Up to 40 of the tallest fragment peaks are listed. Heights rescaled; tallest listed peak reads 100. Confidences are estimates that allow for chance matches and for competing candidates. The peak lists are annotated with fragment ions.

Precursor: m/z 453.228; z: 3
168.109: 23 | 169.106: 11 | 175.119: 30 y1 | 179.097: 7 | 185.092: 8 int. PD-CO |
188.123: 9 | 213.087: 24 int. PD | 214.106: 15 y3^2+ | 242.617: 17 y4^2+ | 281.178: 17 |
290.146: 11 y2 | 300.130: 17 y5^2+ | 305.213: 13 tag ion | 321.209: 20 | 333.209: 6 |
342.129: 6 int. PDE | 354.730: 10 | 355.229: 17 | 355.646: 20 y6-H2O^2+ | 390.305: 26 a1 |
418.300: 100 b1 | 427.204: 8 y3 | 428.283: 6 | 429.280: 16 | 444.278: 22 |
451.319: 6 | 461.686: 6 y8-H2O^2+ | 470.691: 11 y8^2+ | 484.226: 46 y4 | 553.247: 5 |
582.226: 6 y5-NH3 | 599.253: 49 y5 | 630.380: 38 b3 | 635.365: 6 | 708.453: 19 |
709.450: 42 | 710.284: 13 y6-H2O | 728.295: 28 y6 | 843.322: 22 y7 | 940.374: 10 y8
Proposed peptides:
1. (tmtpro)-IPDEN(deam)GHDR, probability 99%
Monoisotopic mass: 1356.6594 Da | Protein: Ankyrin-2 (Ank2, Q8C8R3) | Observed mass: 1356.662 Da | Order not shown by the fragments: none

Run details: The material is from Mus musculus. Proximity biotinylation with an Arl13b-TurboID knock-in mouse was used to map the proteome of primary cilia in brain and compare it with kidney cilia. Streptavidin-enriched biotinylated proteins from TurboID and control tissues were quantified by multiplexed TMTpro proteomics after high-pH fractionation. Experimental condition: extract: streptavidin-enriched biotinylated proteins; fraction: fraction 1. enzyme=trypsin. For these spectra the fragmentation method was HCD.